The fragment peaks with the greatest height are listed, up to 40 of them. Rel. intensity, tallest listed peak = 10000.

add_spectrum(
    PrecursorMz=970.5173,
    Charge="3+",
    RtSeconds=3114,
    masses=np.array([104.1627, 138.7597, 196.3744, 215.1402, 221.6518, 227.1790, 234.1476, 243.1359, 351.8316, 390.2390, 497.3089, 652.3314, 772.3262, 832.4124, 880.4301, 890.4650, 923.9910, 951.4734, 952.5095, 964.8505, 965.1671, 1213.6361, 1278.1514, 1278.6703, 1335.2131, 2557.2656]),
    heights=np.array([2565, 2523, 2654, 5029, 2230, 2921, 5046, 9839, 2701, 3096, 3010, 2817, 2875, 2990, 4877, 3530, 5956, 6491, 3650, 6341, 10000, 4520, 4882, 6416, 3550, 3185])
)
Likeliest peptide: ELLESYVKRLEELENLALDFDGVSK, probability 0.90
Calculated monoisotopic mass: 2908.5070 Da
Error: +7.9 ppm
Cleavages seen: 6 of 24
Source protein: Ribonuclease Y (rny, A0A4P6HP30)
Residues: 435-459
Stretches of unproven order: E1-L2, L3-L16, L18-D19, F20-D21, G22-V23, S24-K25
Peaks accounted for: a2 215.14, y2 234.15, b2 243.14, y4 390.24, y6 652.33, y8 880.43, y9 951.47, prec-NH3 3+ 964.85

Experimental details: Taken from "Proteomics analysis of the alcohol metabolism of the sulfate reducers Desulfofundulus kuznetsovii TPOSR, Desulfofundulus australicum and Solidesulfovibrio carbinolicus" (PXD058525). Conditions of this sample: material: cells; genotype: wild type; treatment: electron donor: ethanol; dose: 20 mM; medium: sulfate basal medium with cobalt and vitamin B12; time: mid-exponential phase. Proteolytic enzyme: trypsin. Spectra from Orbitrap Exploris 480, fragmentation method HCD.